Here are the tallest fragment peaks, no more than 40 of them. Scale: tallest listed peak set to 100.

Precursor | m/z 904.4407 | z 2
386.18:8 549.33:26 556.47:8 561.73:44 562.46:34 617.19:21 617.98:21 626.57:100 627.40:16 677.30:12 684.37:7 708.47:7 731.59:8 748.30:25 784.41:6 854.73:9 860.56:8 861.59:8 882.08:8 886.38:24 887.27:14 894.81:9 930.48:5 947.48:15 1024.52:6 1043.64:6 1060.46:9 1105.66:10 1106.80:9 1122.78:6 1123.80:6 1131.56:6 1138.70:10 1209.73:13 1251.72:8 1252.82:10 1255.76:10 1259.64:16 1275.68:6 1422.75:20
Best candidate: (+57.02)-ANDQLANYIAQYPNR
Confidence in the match: 70%
Neutral mass: 1806.867 Da
Ions assigned: 386.18 -> y3, 549.33 -> y4, 677.30 -> y5, 748.30 -> y6, 784.41 -> b7, 861.59 -> y7, 930.48 -> b8-NH3, 947.48 -> b8, 1024.52 -> y8, 1043.64 -> b9-NH3, 1060.46 -> b9, 1131.56 -> b10, 1138.70 -> y9, 1209.73 -> y10, 1259.64 -> b11, 1422.75 -> b12

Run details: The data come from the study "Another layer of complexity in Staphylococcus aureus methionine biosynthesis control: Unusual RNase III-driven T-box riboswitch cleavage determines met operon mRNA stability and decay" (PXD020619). In terms of species, the sample is from Staphylococcus aureus subsp. aureus str. Newman. Glass-bead lysis, TCEP reduction, iodoacetamide alkylation, tryptic in-solution digest, C18 ZipTip desalting; nanoLC (20 cm C18, 180 min acetonitrile gradient) on Orbitrap Elite/Velos Pro, full scan at 60,000 resolution, top-20 CID MS/MS in ion trap. Experimental condition: strain: Newman; material: cells; medium: chemically defined medium without methionine; treatment: methionine addition after methionine deprivation; dose: 10 mM methionine. The digestion used trypsin. Low-resolution MS/MS; allow 0.5 m/z on fragment masses.